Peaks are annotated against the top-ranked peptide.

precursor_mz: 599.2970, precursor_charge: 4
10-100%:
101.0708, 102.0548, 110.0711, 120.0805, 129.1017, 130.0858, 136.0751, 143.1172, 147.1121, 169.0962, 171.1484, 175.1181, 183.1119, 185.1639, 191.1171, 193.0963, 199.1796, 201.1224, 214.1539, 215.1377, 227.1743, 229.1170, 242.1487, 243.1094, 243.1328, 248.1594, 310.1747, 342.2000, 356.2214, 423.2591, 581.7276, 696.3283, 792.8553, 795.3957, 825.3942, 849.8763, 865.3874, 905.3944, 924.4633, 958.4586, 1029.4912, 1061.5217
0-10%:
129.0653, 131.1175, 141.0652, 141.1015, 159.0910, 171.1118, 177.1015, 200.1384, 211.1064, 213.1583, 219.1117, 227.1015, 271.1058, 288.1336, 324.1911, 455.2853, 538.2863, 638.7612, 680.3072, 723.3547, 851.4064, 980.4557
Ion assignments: 101.0708 is Q immonium, 102.0548 is E immonium, 110.0711 is H immonium, 129.1017 is y1-H2O, 130.0858 is y1-NH3, 136.0751 is Y immonium, 147.1121 is y1, 199.1796 is a2, 227.1743 is b2, 310.1747 is y2, 324.1911 is internal LEV-H2O, 342.2000 is internal LEV, 423.2591 is y3, 455.2853 is b4, 538.2863 is y4, 792.8553 is y13^2, 825.3942 is y7, 849.8763 is y14^2, 905.3944 is y15-NH3^2, 924.4633 is y8, 1061.5217 is y9
Peptide call: ILEVLQNPEC(cam)HHVSAEDLYK
Posterior probability: 0.99
Calculated mass: 2393.1685 Da | Precursor error: -4.0 ppm | Backbone bonds with an ion: 11 of 19 | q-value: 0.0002 | Stretches of unproven order: E3-V4, L5-Q6, P8-H11, S14-E16

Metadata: The proteins were cleaved with trypsin. The peptide ions were fragmented by HCD; the mass spectrometer was Q Exactive HF.